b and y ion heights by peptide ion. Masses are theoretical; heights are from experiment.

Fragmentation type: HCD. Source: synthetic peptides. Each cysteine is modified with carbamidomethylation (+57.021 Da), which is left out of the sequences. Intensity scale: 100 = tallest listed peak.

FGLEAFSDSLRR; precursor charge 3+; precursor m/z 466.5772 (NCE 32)
175.119: I = 12 <y1>
205.097: I = 16 <b2>
266.172: I = 19 <y4 2+>
318.181: I = 3 <b3>
323.685: I = 1 <y5 2+>
367.201: I = 4 <y6 2+>
440.735: I = 14 <y7 2+>
476.254: I = 57 <y8 2+>
518.261: I = 1 <b5>
531.336: I = 8 <y4>
540.775: I = 59 <y9 2+>
597.317: I = 36 <y10 2+>
625.828: I = 100 <y11 2+>
646.363: I = 1 <y5>
733.395: I = 3 <y6>
880.464: I = 2 <y7>

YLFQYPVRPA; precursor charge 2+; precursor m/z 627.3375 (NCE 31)
187.108: I = 5 <y2>
270.169: I = 4 <y5 2+>
277.155: I = 43 <b2>
343.209: I = 6 <y3>
351.700: I = 2 <y6 2+>
415.730: I = 1 <y7 2+>
424.223: I = 6 <b3>
442.277: I = 3 <y4>
489.264: I = 1 <y8 2+>
539.330: I = 100 <y5>
552.282: I = 5 <b4>
702.393: I = 87 <y6>
715.345: I = 2 <b5>
830.452: I = 48 <y7>
977.520: I = 73 <y8>
1067.567: I = 2 <b8>
1090.604: I = 6 <y9>

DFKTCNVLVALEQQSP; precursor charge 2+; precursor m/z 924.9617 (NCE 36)
116.071: I = 100 <y1>
203.103: I = 88 <y2>
263.103: I = 6 <b2>
331.161: I = 7 <y3>
391.198: I = 9 <b3>
489.739: I = 28 <b8 2+>
492.245: I = 19 <b4>
539.273: I = 18 <b9 2+>
652.276: I = 12 <b5>
766.319: I = 24 <b6>
865.387: I = 55 <b7>
978.471: I = 62 <b8>
1077.540: I = 27 <b9>
1148.577: I = 32 <b10>

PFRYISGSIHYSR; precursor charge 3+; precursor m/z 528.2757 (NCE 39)
175.119: I = 70 <y1>
201.118: I = 6 <b3 2+>
245.128: I = 14 <b2>
262.151: I = 26 <y2>
281.640: I = 72 <y4 2+>
282.650: I = 6 <b4 2+>
338.182: I = 5 <y5 2+>
339.192: I = 2 <b5 2+>
381.698: I = 2 <y6 2+>
382.708: I = 3 <b6 2+>
401.230: I = 17 <b3>
410.209: I = 1 <y7 2+>
411.219: I = 3 <b7 2+>
425.214: I = 100 <y3>
453.725: I = 2 <y8 2+>
454.735: I = 2 <b8 2+>
562.273: I = 75 <y4>
564.293: I = 10 <b4>
661.338: I = 3 <b11 2+>
675.357: I = 8 <y5>
677.377: I = 5 <b5>
762.389: I = 4 <y6>
764.409: I = 3 <b6>
819.411: I = 5 <y7>
821.430: I = 11 <b7>
906.443: I = 10 <y8>
908.462: I = 19 <b8>
1019.527: I = 2 <y9>
1021.547: I = 6 <b9>
1182.590: I = 1 <y10>

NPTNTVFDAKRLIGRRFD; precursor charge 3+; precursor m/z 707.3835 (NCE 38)
134.045: I = 28 <y1>
212.103: I = 68 <b2>
281.113: I = 6 <y2>
297.161: I = 11 <y4 2+>
313.151: I = 35 <b3>
437.214: I = 31 <y3>
528.241: I = 6 <b5>
616.373: I = 100 <y10 2+>
673.886: I = 20 <y11 2+>
747.420: I = 49 <y12 2+>
796.955: I = 35 <y13 2+>
847.478: I = 91 <y14 2+>
876.505: I = 16 <y7>
904.500: I = 42 <y15 2+>
955.024: I = 31 <y16 2+>